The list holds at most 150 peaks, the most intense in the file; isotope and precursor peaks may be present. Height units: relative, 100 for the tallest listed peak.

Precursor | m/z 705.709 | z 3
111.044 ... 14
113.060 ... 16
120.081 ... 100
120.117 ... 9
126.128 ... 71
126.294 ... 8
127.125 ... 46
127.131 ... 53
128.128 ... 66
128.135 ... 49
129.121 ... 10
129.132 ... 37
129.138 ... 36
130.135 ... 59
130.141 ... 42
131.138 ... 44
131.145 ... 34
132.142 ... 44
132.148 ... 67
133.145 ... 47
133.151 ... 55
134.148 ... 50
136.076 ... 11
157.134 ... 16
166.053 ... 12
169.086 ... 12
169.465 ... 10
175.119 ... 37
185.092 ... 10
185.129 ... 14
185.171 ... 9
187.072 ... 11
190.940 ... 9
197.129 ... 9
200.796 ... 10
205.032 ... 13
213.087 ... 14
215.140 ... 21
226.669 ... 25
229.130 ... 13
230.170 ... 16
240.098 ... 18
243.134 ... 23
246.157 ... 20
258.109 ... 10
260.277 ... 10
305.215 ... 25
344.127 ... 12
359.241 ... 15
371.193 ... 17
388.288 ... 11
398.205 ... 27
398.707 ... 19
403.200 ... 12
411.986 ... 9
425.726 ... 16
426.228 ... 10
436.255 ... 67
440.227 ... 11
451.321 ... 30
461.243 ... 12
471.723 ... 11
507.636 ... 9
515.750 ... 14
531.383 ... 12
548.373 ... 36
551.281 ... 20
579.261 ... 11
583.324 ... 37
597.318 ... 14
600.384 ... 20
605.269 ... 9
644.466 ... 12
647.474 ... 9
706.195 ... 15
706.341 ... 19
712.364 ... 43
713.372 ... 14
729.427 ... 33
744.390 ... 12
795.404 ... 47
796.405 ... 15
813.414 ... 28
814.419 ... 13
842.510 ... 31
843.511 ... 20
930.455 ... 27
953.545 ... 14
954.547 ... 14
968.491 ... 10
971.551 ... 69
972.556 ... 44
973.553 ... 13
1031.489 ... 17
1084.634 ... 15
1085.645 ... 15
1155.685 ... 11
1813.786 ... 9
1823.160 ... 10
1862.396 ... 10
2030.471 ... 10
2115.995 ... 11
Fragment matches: 175.119 is y1 +R, 246.157 is y2 +A, 359.241 is y3 +L, 600.384 is y5 +QL, 729.427 is y6 +E, 842.510 is y7 +I, 971.551 is y8 +E, 1084.634 is y9 +I, 1155.685 is y10 +A, 436.255 is b1 +[TMTpro]-M, 583.324 is b2 +F, 712.364 is b3 +E, 813.414 is b4 +T, 1031.489 is b6 +M[Oxidation]A, 229.130 is y2-NH3, 953.545 is y8-H2O, 795.404 is b4-H2O, 157.134 is int AI-CO, 185.129 is int AI, 215.140 is int IE-CO, 240.098 is int EQ-H2O, 243.134 is int IE, 258.109 is int EQ, 371.193 is int IEQ, 120.081 is Imm-F, 305.215 is tag ion, 126.128 is reporter ion, 127.125 is reporter ion, 127.131 is reporter ion, 128.128 is reporter ion, 128.135 is reporter ion, 129.132 is reporter ion, 129.138 is reporter ion, 130.135 is reporter ion, 130.141 is reporter ion, 131.138 is reporter ion, 131.145 is reporter ion, 132.142 is reporter ion, 132.148 is reporter ion, 133.145 is reporter ion, 133.151 is reporter ion, 134.148 is reporter ion, 713.372 is b3 M+1, 796.405 is b4-H2O M+1, 814.419 is b4 M+1, 843.511 is y7 M+1, 954.547 is y8-H2O M+1, 972.556 is y8 M+1, 973.553 is y8 M+2, 1085.645 is y9 M+1
Hits:
* [TMTpro]-MFETM[Oxidation]AIEIEQLLAR 99%
PTMs: a TMTpro tag on the N-terminus and oxidation on M5
Bonds covered: 13 of 14
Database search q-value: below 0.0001
Source protein: Golgi SNAP receptor complex member 1 (GOSR1, O95249)
Position in protein: 66-80

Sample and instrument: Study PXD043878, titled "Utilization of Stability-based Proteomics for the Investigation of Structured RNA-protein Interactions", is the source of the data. The specimen is from Homo sapiens. Recorded for this sample: strain: LNCaP; material: nuclear lysate. The enzyme used for digestion was trypsin. Measured on Orbitrap Exploris 480 (HCD).